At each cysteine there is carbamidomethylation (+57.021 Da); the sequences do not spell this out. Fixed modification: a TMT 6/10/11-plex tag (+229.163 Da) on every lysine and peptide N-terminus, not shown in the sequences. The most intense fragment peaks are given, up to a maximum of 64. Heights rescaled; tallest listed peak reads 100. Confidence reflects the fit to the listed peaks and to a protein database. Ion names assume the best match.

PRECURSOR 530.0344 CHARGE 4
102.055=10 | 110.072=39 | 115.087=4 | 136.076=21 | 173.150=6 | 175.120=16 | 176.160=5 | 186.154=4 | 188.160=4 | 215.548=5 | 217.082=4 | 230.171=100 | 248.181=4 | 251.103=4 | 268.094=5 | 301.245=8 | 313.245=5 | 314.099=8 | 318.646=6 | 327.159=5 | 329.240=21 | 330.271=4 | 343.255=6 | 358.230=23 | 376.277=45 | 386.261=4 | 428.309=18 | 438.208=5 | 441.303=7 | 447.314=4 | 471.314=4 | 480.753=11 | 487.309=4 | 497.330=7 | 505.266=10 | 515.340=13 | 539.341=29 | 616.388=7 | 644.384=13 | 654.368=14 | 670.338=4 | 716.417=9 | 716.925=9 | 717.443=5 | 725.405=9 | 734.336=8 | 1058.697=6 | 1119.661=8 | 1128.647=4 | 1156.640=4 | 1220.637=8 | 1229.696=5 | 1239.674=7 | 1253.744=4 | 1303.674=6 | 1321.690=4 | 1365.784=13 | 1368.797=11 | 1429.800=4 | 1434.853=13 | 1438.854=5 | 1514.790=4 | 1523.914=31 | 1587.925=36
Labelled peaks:
- 102.055: imm E
- 136.076: imm Y
- 230.171: intact tag
- 358.230: b1
- 376.277: y1
- 505.266: b2
- 539.341: y2
- 654.368: y3
- 670.338: b4-CH4SO
- 725.405: y4
- 734.336: b4
- 1156.640: b6-CH4SO
- 1220.637: b6
- 1303.674: b7-H2O
- 1321.690: b7
- 1365.784: y8-H2O
- 1514.790: b10-CH4SO
Proposed peptides:
1) QM(+15.99)NDEKTAADYK [99%]
Modified residues: oxidation on M2
Theoretical neutral mass: 2116.1079 Da
Precursor mass error: +0.3 ppm
Explained intensity: 43%
Bond coverage: 9 of 11
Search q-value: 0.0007
Species: Homo sapiens
Measured neutral mass: 2116.108 Da
Order taken from the database: N3-D4, E5-K6

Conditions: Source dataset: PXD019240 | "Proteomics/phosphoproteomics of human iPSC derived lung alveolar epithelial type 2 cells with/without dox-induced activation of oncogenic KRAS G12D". The sample was obtained from Homo sapiens. Cleaved with trypsin. Source instrument: Q Exactive HF-X. Fragments with a clear isotope pattern were recalculated as singly charged ions.